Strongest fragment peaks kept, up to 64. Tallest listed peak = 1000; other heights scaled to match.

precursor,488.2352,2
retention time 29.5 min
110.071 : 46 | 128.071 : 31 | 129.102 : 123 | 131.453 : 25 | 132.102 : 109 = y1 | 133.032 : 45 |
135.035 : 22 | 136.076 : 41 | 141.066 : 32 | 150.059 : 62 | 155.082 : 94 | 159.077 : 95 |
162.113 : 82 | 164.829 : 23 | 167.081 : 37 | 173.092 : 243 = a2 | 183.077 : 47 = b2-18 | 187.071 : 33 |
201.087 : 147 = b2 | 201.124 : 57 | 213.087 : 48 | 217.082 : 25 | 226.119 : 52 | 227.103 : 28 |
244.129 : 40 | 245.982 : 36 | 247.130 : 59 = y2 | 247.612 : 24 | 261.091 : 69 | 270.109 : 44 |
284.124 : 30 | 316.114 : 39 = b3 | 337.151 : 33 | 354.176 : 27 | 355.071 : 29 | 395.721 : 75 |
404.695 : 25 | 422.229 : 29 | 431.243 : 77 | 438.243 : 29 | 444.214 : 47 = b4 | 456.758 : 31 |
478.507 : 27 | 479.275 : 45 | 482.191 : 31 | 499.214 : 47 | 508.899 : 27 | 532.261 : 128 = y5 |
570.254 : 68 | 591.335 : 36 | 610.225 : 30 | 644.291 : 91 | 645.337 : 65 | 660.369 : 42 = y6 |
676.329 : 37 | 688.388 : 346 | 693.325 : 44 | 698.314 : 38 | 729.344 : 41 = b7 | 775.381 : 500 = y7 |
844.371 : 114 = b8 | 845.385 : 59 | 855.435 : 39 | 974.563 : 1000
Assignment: AEDKPSTDL
ID confidence: confident
Modified residues: none; Calculated mass: 974.4557 Da; Error: +0.2 ppm; Matched intensity: 29%; Bonds covered: 5 of 8; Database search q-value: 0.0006; Neutral mass: 974.456 Da

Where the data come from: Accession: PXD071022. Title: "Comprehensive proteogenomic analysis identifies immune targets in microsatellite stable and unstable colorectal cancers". The sample was prepared from Homo sapiens. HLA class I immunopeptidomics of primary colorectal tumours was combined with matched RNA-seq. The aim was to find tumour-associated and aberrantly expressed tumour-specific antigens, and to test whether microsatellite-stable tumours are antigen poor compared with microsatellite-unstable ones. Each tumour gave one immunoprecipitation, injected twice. Sample conditions: material: primary tumor tissue (large intestine); clinical group: colorectal adenocarcinoma; extract: HLA class I peptides (W6/32 immunoprecipitation). The peptides were not produced by a protease digestion step. Note that the instrument was Orbitrap Ascend.